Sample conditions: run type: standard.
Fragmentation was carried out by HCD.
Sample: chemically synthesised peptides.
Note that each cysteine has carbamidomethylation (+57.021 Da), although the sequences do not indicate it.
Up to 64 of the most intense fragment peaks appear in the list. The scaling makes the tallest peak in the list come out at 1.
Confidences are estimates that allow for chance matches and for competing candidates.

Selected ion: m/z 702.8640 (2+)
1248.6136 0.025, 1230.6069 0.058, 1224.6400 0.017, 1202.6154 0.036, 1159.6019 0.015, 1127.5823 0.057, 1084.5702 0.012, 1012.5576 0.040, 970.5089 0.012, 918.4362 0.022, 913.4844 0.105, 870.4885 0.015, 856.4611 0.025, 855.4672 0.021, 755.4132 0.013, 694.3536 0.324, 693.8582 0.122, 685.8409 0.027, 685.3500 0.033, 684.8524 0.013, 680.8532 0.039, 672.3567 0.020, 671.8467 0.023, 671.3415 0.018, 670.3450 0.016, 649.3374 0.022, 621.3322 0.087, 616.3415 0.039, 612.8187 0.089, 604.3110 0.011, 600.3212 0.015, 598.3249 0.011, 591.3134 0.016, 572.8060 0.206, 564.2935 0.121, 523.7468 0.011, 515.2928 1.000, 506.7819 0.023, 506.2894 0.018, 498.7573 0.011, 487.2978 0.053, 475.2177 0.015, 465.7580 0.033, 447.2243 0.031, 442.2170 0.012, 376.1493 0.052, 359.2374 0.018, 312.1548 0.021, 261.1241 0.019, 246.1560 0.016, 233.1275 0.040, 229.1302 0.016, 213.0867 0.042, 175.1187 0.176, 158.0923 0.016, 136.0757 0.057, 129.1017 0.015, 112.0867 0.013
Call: YPDVGTREQLAR
Confidence: secure, 99%
Theoretical neutral mass: 1403.7157 Da; Error: -1.6 ppm; Matched intensity: 89%
What each peak is:
1248.6136 0.025 = unknown, 1230.6069 0.058 = b11, 1224.6400 0.017 = y11-NH3, 1202.6154 0.036 = a11, 1159.6019 0.015 = unknown, 1127.5823 0.057 = y10-NH3, 1084.5702 0.012 = unknown, 1012.5576 0.040 = y9-NH3, 970.5089 0.012 = unknown, 918.4362 0.022 = b8, 913.4844 0.105 = y8-NH3, 870.4885 0.015 = unknown, 856.4611 0.025 = y7-NH3, 855.4672 0.021 = unknown, 755.4132 0.013 = y6-NH3, 694.3536 0.324 = parent-NH3(2+), 693.8582 0.122 = parent-H2O(2+), 685.8409 0.027 = unknown, 685.3500 0.033 = unknown, 684.8524 0.013 = unknown, 680.8532 0.039 = unknown, 672.3567 0.020 = unknown, 671.8467 0.023 = unknown, 671.3415 0.018 = unknown, 670.3450 0.016 = unknown, 649.3374 0.022 = unknown, 621.3322 0.087 = y11(2+), 616.3415 0.039 = y5, 612.8187 0.089 = y11-NH3(2+), 604.3110 0.011 = unknown, 600.3212 0.015 = unknown, 598.3249 0.011 = y5-H2O, 591.3134 0.016 = unknown, 572.8060 0.206 = y10(2+), 564.2935 0.121 = y10-NH3(2+), 523.7468 0.011 = b9(2+), 515.2928 1.000 = y9(2+), 506.7819 0.023 = y9-NH3(2+), 506.2894 0.018 = y9-H2O(2+), 498.7573 0.011 = unknown, 487.2978 0.053 = y4, 475.2177 0.015 = b4, 465.7580 0.033 = y8(2+), 447.2243 0.031 = a4, 442.2170 0.012 = unknown, 376.1493 0.052 = b3, 359.2374 0.018 = y3, 312.1548 0.021 = int. PDV, 261.1241 0.019 = b2, 246.1560 0.016 = y2, 233.1275 0.040 = a2, 229.1302 0.016 = y2-NH3, 213.0867 0.042 = int. PD, 175.1187 0.176 = y1, 158.0923 0.016 = y1-NH3, 136.0757 0.057 = immonium Y, 129.1017 0.015 = unknown, 112.0867 0.013 = immonium R-NH3